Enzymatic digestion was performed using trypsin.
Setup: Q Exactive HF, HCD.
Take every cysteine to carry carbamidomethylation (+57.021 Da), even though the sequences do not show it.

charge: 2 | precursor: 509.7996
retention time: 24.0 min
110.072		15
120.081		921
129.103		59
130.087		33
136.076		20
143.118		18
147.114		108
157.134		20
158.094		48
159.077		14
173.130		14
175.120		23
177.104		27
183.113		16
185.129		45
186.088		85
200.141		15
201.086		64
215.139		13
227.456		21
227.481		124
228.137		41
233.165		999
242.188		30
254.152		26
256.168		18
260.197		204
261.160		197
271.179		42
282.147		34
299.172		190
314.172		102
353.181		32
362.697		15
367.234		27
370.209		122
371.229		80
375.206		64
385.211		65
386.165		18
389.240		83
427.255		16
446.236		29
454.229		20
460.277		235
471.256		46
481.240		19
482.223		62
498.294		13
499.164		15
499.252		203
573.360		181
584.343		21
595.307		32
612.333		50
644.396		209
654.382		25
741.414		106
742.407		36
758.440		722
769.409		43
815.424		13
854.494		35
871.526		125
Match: FLNALAEIK
Estimated probability: 0.99
Mods: none; Chemical formula: C48H79N11O13; Precursor error: -1.2 ppm; Matched intensity: 82%; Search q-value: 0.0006; Precursor neutral mass: 1017.585 Da; Order taken from the database: none
Ions assigned:
- imm F, 120.08
- y1-H2O, 129.10
- y1-NH3, 130.09
- y1, 147.11
- AL-CO internal, 157.13
- NA-CO internal, 158.09
- AL internal, 185.13
- NA internal, 186.09
- LN-CO internal, 200.14
- AE internal, 201.09
- LN internal, 228.14
- a2, 233.17
- y2-H2O, 242.19
- ALA internal, 256.17
- y2, 260.20
- b2, 261.16
- LNA internal, 299.17
- LAE internal, 314.17
- NALA internal, 370.21
- y3-H2O, 371.23
- b3, 375.21
- ALAE internal, 385.21
- y3, 389.24
- LAEI internal, 427.26
- b4, 446.24
- y4, 460.28
- y5, 573.36
- y6, 644.40
- y7-NH3, 741.41
- y7, 758.44
- y8, 871.53